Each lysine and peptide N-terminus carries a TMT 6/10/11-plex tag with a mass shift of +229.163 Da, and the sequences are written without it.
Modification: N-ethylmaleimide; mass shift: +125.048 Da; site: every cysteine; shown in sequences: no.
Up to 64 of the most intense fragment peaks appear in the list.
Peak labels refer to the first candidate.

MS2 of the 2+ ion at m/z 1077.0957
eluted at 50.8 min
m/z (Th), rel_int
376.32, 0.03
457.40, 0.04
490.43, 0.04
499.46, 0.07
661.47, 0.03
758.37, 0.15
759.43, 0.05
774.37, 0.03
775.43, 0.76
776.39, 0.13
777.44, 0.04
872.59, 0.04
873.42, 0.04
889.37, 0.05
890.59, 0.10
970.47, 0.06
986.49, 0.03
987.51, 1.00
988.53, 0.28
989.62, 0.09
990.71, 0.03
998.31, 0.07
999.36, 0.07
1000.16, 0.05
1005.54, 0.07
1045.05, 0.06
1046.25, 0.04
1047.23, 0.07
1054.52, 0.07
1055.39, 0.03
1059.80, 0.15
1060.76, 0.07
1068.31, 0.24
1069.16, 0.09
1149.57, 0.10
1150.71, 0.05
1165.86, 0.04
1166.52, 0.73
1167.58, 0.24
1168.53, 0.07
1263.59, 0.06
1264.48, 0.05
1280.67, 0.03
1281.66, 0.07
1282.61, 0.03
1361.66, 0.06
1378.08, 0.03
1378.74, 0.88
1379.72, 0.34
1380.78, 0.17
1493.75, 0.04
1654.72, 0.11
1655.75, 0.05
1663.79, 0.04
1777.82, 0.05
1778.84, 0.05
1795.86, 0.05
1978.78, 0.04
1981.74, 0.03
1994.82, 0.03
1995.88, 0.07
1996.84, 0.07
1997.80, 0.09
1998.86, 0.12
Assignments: {"376.32": "y1 +K", "490.43": "y2 +N", "661.47": "y4 +GN", "775.43": "y5 +N", "890.59": "y6 +D", "1166.52": "y8 +YL", "1281.66": "y9 +D", "1654.72": "y12 +PIY", "499.46": "b2 +LR", "872.59": "b5 +PIY", "987.51": "b6 +D", "1378.74": "b9 +YLD", "1663.79": "b12 +NGN", "1777.82": "b13 +N", "758.37": "y5-NH3", "873.42": "y6-NH3", "986.49": "y7-NH3", "1149.57": "y8-NH3", "970.47": "b6-NH3", "1361.66": "b9-NH3", "1068.31": "parent-H2O^2", "759.43": "y5-NH3+i", "776.39": "y5+i", "988.53": "b6+i", "1167.58": "y8+i", "1282.61": "y9+i", "1379.72": "b9+i", "1655.75": "y12+i", "1778.84": "b13+i"}
Leading candidate: LRPIYDYLDNGNNK (confident)
Monoisotopic mass: 2152.1682 Da
Intensity explained: 73%
Bond coverage: 8 of 13
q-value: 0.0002
Protein: N-alpha-acetyltransferase 25, NatB auxiliary subunit (Naa25, Q8BWZ3)
Residues: 15-28
Observed mass: 2152.177 Da
Order not fixed by the main ion series: L1-R2, P3-Y5, Y7-L8, G11-N12

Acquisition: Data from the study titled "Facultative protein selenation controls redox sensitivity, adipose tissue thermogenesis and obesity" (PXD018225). Sampled organism(s): Mus musculus. Digestion protease: trypsin. For these measurements the instrument was LTQ Orbitrap Velos and fragmentation was done by CID. Fragment tolerance: 0.5 m/z.